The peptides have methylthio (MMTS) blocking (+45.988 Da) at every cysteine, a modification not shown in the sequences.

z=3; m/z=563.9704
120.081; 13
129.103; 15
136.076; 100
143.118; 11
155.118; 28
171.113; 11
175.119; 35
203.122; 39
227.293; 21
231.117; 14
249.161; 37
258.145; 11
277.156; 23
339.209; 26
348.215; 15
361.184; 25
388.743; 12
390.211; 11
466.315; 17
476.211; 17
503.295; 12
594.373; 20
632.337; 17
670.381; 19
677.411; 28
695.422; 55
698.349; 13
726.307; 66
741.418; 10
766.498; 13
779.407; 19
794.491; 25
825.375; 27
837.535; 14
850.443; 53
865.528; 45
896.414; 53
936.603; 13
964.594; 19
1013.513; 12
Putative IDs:
#1 [Delta:H(2)C(2)]-RLGIQTVAVYSDADR - 0.70
Measured neutral mass: 1688.889 Da
Ion assignments:
mz,ion
136.076,immonium Y
143.118,int. LG-CO
171.113,int. LG
175.119,y1
339.209,b6-H2O(2+)
348.215,b6(2+)
361.184,y3
388.743,b7-H2O(2+)
466.315,b4
476.211,y4
594.373,b5
677.411,b6-H2O
695.422,b6
726.307,y6
766.498,a7
794.491,b7
825.375,y7
837.535,a8
865.528,b8
896.414,y8
936.603,a9
964.594,b9

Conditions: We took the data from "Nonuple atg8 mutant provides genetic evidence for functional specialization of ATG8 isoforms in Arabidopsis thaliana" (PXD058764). The biological source of the sample is Arabidopsis thaliana. Experimental condition: strain: Col-0; material: seedlings, 7-day-old; extract: streptavidin pull-down of biotinylated proteins, on-bead trypsin digest. Enzyme used for proteolysis: trypsin. Which instrument and fragmentation? Orbitrap Exploris 480 and HCD.